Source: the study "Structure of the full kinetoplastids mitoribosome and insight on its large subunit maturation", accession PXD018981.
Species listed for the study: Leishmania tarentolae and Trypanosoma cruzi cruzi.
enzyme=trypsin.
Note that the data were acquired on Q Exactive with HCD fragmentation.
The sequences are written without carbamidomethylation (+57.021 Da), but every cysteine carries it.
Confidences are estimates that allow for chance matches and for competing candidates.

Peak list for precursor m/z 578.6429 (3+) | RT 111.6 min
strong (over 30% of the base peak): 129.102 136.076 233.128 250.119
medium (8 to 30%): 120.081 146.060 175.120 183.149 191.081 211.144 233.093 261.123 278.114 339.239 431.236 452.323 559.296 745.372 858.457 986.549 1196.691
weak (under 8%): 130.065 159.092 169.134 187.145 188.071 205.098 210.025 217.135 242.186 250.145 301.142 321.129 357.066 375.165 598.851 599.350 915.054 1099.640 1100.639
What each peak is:
| m/z | ion |
|---|---|
| 175.120 | y1 +R |
| 431.236 | y4 +GAQ |
| 559.296 | y5 +Q |
| 745.372 | y6 +W |
| 858.457 | y7 +L |
| 986.549 | y8 +K |
| 1099.640 | y9 +L |
| 1196.691 | y10 +P |
| 598.851 | y10²⁺ |
| 278.114 | b2 +NY |
| 375.165 | b3 +P |
| 250.119 | a2 |
| 183.149 | PL-CO internal |
| 211.144 | PL internal |
| 233.128 | YP-CO internal |
| 242.186 | LK internal |
| 261.123 | YP internal |
| 339.239 | PLK internal |
| 452.323 | PLKL internal |
| 136.076 | imm Y |
| 159.092 | imm W |
| 599.350 | y10²⁺ isotope |
| 1100.639 | y9 isotope |
Potential peptides:
* NYPYPLKLWQGAQR (0.99)
Modified residues: none
Theoretical neutral mass: 1732.9049 Da
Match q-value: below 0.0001
Species: Leishmania tarentolae
Observed mass: 1732.907 Da